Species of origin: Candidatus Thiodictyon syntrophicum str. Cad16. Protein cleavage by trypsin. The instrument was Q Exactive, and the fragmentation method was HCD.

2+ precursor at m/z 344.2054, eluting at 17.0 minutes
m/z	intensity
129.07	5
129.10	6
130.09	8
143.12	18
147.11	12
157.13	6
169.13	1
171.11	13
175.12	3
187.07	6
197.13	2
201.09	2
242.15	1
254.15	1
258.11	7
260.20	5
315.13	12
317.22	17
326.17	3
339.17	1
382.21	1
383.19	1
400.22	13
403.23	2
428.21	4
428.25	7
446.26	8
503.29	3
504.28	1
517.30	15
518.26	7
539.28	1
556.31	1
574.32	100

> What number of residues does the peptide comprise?
It has 7 residues.

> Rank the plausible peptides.
1. LGAEGIK (0.99)

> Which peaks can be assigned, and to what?
574.32 (y6), 143.12 (a2), 317.22 (y3), 517.30 (y5), 400.22 (a5), 171.11 (b2), 147.11 (y1), 315.13 (int GAEG), 446.26 (y4), 130.09 (y1-17), 258.11 (int GAE), 428.25 (y4-18), 129.10 (y1-18), 187.07 (int EG), 129.07 (int GA), 260.20 (y2), 428.21 (b5), 201.09 (int AE), 242.15 (b3), 556.31 (y6-18)

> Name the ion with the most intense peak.
mz=574.32; ion=y6; description=the last 6 residues (GAEGIK), charge 1+

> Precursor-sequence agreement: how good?
The error is -0.1 ppm relative to the theoretical m/z of 344.2054.

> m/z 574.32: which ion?
The peak at m/z 574.32 is the ion y6, which here means the last 6 residues (GAEGIK), charge 1+.